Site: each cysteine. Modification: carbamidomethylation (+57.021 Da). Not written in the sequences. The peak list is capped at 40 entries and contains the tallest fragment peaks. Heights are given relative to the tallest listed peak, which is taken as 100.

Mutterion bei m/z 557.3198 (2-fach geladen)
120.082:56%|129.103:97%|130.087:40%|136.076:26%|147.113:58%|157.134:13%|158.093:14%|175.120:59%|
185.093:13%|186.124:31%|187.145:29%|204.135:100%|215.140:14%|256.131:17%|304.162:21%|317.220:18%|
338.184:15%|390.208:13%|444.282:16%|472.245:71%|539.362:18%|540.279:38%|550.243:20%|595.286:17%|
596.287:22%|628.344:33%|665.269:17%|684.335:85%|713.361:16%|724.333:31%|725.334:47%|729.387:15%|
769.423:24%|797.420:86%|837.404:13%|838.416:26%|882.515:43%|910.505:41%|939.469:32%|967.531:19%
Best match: RAPETELIGK 0.90
Mods: none
Calculated monoisotopic mass: 1112.6190 Da
Precursor mass error: +5.4 ppm
Intensity explained: 48%
Neutral mass: 1112.625 Da
Fragment annotation: y_1-H2O = 129.103, y_1-NH3 = 130.087, y_1 = 147.113, y_2-H2O = 186.124, y_2 = 204.135, y_3 = 317.220, b_7-H2O^2 = 390.208, b_6 = 684.335, a_7 = 769.423, b_7 = 797.420, a_8 = 882.515, b_8 = 910.505, b_9 = 967.531

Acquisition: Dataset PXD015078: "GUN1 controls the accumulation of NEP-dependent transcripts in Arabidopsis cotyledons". Sample origin: Arabidopsis thaliana. Recorded for this sample: strain: Col-0; genotype: wild type; material: seedlings (cotyledons); treatment: lincomycin; time: 6 days after sowing; extract: soluble protein fraction. Proteins were subjected to digestion with trypsin. The instrument was Q Exactive.